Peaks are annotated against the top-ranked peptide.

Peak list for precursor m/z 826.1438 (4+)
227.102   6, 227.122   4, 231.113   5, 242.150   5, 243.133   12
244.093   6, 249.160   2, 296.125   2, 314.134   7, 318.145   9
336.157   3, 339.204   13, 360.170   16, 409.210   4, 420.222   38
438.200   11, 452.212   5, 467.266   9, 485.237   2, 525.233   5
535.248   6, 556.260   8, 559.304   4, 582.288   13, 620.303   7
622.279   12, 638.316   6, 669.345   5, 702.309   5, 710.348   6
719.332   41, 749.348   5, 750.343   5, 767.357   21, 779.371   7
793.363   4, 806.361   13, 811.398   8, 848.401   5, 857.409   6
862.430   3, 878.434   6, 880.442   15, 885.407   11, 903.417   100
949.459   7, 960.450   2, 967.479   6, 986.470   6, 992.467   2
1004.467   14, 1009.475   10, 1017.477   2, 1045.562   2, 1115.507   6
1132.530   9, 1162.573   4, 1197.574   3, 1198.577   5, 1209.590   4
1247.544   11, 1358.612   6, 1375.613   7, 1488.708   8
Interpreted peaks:
y4 420.222
y5 +D 535.248
y6 +S 622.279
y7 +P 719.332
y7^2+ 360.170
y8 +S 806.361
y9 +P 903.417
y9^2+ 452.212
y10 +T 1004.467
y11 +Q 1132.530
y12 +D 1247.544
y13 +Q 1375.613
y14 +I 1488.708
y16^2+ +PQ 857.409
b2 +LE 243.133
b7 767.357
b8 +L 880.442
b9 +E 1009.475
b11 +LS 1209.590
y7-NH3 702.309
y9-H2O 885.407
y10-H2O 986.470
y11-NH3 1115.507
y16-H2O^2+ 848.401
b7-H2O 749.348
b7-NH3 750.343
b8-H2O 862.430
b9-NH3 992.467
internal-EP 227.102
internal-QI 242.150
internal-QD 244.093
internal-PES-H2O 296.125
internal-PES 314.134
internal-SFT-H2O 318.145
internal-SFT 336.157
internal-PQI 339.204
internal-EPNP 438.200
internal-QIQD 485.237
internal-PNPES 525.233
internal-PESLE 556.260
internal-PQIQD 582.288
internal-PNPESL 638.316
internal-PESLEL 669.345
internal-PQIQDQ 710.348
Shortlist:
1. LEPNPESLELSFTMPQIQDQTPSPSDGSTR - 98%
Modifications: none
Elemental formula: C140H221N37O53S
Calculated monoisotopic mass: 3300.5456 Da
Precursor error: +0.1 ppm
Matched intensity: 84%
Cleavages seen: 17 of 29
Protein match: Hypoxia-inducible factor 1-alpha (HIF1A, Q16665)
Taxon: Homo sapiens
Observed mass: 3300.546 Da
Order not shown by the fragments: L1-E2, P3-S7, L10-S11, F12-M14, P15-Q16, G27-R30

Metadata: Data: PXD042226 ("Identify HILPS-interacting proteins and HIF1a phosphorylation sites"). Organism of origin: Homo sapiens. Conditions of this sample: material: in vitro kinase reaction (recombinant GST-HIF1a); treatment: kinase: PLK1 K82R (kinase-dead control). enzyme=trypsin. Which instrument and fragmentation? Q Exactive and HCD.